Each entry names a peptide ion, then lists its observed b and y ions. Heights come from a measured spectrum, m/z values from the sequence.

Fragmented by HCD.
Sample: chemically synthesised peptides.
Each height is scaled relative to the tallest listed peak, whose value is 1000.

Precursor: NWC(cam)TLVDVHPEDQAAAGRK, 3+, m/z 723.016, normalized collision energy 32
1042.528,1000 <y10>;933.960,650 <y17^2>;853.945,510 <y16^2>;746.879,340 <y14^2>;301.130,320 <b2>;803.421,270 <y15^2>;590.297,250 <y11^2>;697.345,240 <y13^2>;639.831,230 <y12^2>;701.405,220 <y7>;
461.160,190 <b3>;521.767,190 <y10^2>;1179.587,190 <y11>;816.432,90 <y8>;945.475,70 <y9>;1278.655,60 <y12>;147.113,50 <y1>;431.272,50 <y4>;502.310,50 <y5>;1393.682,50 <y13>;
360.235,40 <y3>;675.292,20 <b5>

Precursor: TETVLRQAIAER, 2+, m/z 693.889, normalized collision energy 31
578.844,1000 <y10^2>;175.119,650 <y1>;1212.658,530 <b11>;231.098,220 <b2>;687.378,210 <y6>;1012.579,150 <b9>;332.145,140 <b3>;1083.616,140 <b10>;559.320,100 <y5>;375.199,90 <y3>;
899.495,70 <b8>;431.214,60 <b4>;643.365,60 <y11^2>;700.399,60 <b6>

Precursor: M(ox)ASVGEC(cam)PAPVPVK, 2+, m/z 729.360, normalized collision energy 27
1053.540,1000 <y10>;219.080,670 <b2>;343.234,660 <y3>;1239.640,470 <y12>;1152.608,430 <y11>;707.445,310 <y7>;867.476,270 <y8>;306.112,200 <b3>;1115.486,200 <b11>;539.355,160 <y5>;
996.518,140 <y9>;147.113,90 <y1>;919.365,70 <b9>;751.275,60 <b7>;1310.677,60 <y13>;462.202,50 <b5>;591.244,50 <b6>;405.180,40 <b4>;434.241,30 <y8^2>;576.808,30 <y11^2>

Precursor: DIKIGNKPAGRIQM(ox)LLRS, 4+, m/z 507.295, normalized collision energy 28
629.358,1000 <y11^2>;600.021,583 <y16^3>;419.908,567 <y11^3>;557.323,400 <y15^3>;580.832,167 <y10^2>;519.628,100 <y14^3>;769.457,100 <b7>;229.118,67 <b2>;470.297,50 <b4>;545.313,50 <y9^2>;
641.362,50 <b6>;778.938,33 <y14^2>;385.232,17 <b7^2>;527.319,17 <b5>

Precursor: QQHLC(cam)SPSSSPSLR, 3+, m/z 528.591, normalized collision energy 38
472.288,1000 <y4>;733.384,740 <y7>;646.352,690 <y6>;830.437,440 <y8>;559.320,370 <y5>;175.119,320 <y1>;236.648,270 <y4^2>;394.183,240 <b3>;375.235,220 <y3>;507.267,150 <b4>;
754.330,150 <b6>;415.722,90 <y8^2>;667.298,70 <b5>;917.469,60 <y9>;288.203,50 <y2>;257.124,40 <b2>;334.153,40 <b5^2>;254.137,20 <b4^2>;377.669,10 <b6^2>

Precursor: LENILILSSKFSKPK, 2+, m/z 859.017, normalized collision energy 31
357.177,1000 <b3>;1021.604,900 <y9>;1134.688,820 <y10>;470.261,700 <b4>;244.166,660 <y2>;1247.772,650 <y11>;908.520,610 <y8>;583.345,420 <b5>;243.134,300 <b2>;737.953,220 <y13^2>;
696.429,210 <b6>;1473.868,200 <b13>;1474.899,190 <y13>;821.488,180 <y7>;606.361,150 <y5>;459.293,100 <y4>;624.390,100 <y11^2>;372.261,90 <y3>;734.456,90 <y6>;802.475,90 <y14^2>;
147.113,70 <y1>;680.932,70 <y12^2>;1360.856,70 <y12>;809.513,60 <b7>;1258.741,60 <b11>;567.848,40 <y10^2>;1345.773,40 <b12>

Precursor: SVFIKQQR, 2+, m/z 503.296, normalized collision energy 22
410.245,1000 <y6^2>;559.331,350 <y4>;819.484,290 <y6>;334.176,280 <b3>;672.415,200 <y5>;431.236,180 <y3>;187.108,170 <b2>;447.260,90 <b4>;336.711,60 <y5^2>;175.119,50 <y1>;
303.178,50 <y2>;459.780,40 <y7^2>;280.169,30 <y4^2>;575.355,20 <b5>;703.414,10 <b6>

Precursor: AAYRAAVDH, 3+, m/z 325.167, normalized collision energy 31
156.077,1000 <y1>;271.104,230 <y2>;416.209,210 <y7^2>;451.728,210 <y8^2>;462.246,100 <b4>;143.081,90 <b2>;512.246,50 <y5>;370.172,40 <y3>;334.677,30 <y6^2>;441.209,20 <y4>